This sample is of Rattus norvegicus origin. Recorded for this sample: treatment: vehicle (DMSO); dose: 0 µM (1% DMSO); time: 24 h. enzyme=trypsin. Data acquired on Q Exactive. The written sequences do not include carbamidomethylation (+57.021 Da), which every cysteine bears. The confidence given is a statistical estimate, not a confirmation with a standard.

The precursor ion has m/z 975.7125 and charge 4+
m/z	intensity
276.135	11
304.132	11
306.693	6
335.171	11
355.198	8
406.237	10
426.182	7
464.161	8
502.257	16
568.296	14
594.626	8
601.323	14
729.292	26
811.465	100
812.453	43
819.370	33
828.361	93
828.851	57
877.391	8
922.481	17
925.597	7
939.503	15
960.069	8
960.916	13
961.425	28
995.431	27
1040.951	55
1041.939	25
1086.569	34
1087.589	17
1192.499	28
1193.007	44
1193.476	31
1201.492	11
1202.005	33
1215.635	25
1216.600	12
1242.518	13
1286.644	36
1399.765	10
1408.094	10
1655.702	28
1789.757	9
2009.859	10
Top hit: KYEATLEKCCAEGDPPACYGTVLAEFQPLVEEPK (good)
Modified residues: only the fixed ones | Chemical formula: C171H263N41O57S3 | Theoretical neutral mass: 3898.8104 Da | Precursor error: +2.7 ppm | Share of listed intensity explained: 63% | Backbone bonds with an ion: 12 of 33 | Organism: Rattus norvegicus | Observed mass: 3898.821 Da | Order taken from the database: K1-D14, P15-A17, Y19-T21, P28-L29, E31-K34
Matched peaks:
- 811.465: y7+
- 828.361: b14++
- 1040.951: b18++
- 1193.007: b21-NH3++
- 1286.644: y11+
- 1086.569: y9+
- 819.370: b14-H2O++
- 961.425: b17++ iso1
- 1655.702: b14+
- 1192.499: b21-H2O++
- 1215.635: y10+
- 922.481: y8-NH3+
- 502.257: y4+
- 939.503: y8+
- 601.323: y5+
- 1242.518: b22-NH3++
- 960.916: b17++
- 276.135: int. FQ
- 1201.492: b21++
- 1399.765: y12+
- 406.237: y7++
- 355.198: y3-H2O+
- 426.182: int. PPAC